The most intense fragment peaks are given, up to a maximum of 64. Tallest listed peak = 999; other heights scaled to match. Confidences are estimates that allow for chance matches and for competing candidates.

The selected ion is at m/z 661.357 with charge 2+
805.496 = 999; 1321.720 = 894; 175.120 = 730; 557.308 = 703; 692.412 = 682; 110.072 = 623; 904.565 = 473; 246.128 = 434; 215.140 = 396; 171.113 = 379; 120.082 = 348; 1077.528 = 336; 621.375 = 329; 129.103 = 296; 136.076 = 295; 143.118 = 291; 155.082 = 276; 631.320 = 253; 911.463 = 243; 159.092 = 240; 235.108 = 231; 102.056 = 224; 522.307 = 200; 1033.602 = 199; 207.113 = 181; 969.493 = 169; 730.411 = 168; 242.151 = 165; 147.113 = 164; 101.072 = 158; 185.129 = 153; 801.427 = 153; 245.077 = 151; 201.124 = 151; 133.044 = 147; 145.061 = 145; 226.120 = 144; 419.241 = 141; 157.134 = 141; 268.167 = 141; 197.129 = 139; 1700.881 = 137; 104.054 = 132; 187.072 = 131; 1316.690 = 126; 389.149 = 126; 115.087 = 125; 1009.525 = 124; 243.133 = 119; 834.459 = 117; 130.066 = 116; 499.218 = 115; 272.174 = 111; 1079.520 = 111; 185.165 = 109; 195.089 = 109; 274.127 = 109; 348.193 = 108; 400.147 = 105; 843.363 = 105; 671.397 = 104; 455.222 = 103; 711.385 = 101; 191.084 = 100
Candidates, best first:
1) GSGSEVLAVYIAR: high
Elemental formula: C58H96N16O19; Intensity explained: 36%; Bonds covered: 8 of 12; Source protein: histidine kinase (kdpD2, A0ABY3YWL3); Residues: 258-270
Peak labels: y1 = 175.120 | y4 = 522.307 | y5 = 621.375 | y6 = 692.412 | y7 = 805.496 | y8 = 904.565 | y9 = 1033.602 | b2 = 145.061 | b5-H2O = 400.147 | b6-H2O = 499.218 | precursor = 1321.720 | int(YIA) = 348.193 | immonium E = 102.056 | immonium Y = 136.076

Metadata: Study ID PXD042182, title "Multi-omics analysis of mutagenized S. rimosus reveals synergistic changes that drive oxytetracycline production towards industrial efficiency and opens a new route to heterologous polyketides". Taxon: Streptomyces rimosus subsp. rimosus. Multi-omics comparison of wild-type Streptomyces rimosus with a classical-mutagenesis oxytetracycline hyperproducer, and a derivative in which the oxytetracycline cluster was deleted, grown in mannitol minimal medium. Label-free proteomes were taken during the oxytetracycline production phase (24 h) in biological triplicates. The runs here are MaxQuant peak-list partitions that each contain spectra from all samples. Digested with trypsin. Instrument of acquisition: Q Exactive HF. Peaks come from MaxQuant's processed lists, in which most multiply charged fragments are given as 1+.